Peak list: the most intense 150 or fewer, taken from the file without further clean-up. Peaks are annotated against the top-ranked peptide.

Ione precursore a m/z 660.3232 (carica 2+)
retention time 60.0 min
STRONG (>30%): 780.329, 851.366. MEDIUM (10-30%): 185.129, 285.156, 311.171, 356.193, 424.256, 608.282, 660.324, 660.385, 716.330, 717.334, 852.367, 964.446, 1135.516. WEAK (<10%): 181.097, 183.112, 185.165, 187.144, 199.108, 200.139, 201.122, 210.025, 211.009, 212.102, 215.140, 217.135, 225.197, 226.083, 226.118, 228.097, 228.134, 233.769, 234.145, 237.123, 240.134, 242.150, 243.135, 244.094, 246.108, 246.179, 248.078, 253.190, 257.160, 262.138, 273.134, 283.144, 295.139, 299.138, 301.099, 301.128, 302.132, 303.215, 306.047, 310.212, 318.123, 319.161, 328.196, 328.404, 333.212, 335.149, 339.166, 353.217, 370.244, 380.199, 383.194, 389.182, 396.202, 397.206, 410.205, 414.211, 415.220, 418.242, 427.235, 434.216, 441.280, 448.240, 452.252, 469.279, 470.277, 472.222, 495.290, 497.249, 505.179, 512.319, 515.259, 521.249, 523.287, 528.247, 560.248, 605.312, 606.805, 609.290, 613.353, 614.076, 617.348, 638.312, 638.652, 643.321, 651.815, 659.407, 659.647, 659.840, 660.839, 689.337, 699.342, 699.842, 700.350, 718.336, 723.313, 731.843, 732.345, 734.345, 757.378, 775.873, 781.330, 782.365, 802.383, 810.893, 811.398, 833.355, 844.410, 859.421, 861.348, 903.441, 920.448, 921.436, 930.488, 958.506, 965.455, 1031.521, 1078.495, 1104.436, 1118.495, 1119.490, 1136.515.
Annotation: 185.129 b2, 200.139 internal NI-CO, 228.134 internal NI, 242.150 b3, 244.094 internal AGD, 285.156 internal LGN, 318.123 y2-NH3, 328.196 a4, 335.149 y2, 339.166 b4-NH3, 356.193 b4, 434.216 y3, 441.280 a5, 452.252 b5-NH3, 469.279 b5, 470.277 b5 13C, 521.249 y4, 523.287 b6-NH3, 608.282 y5, 609.290 y5 13C, 651.815 p-NH3(2+), 660.324 p(2+), 723.313 y6, 780.329 y7, 781.330 y7 13C, 782.365 b9-NH3, 833.355 y8-H2O, 851.366 y8, 852.367 y8 13C, 964.446 y9, 965.455 y9 13C, 1078.495 y10, 1118.495 y11-NH3, 1119.490 y11-NH3 13C, 1135.516 y11, 1136.515 y11 13C
Hits: {"ALGNIAGDSSVC(cam)R": "secure"}
Mods: carbamidomethylation on C12; Monoisotopic mass: 1318.6299 Da; Precursor error: +1.4 ppm; Backbone bonds with an ion: 10 of 12; Order not fixed by the main ion series: A1-L2, C12-R13

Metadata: The specimen is from Homo sapiens. Sample details: material: cell lysate tryptic digest; method: 1D RP UHPLC-MS/MS, 240 min gradient. Fragmentation = HCD.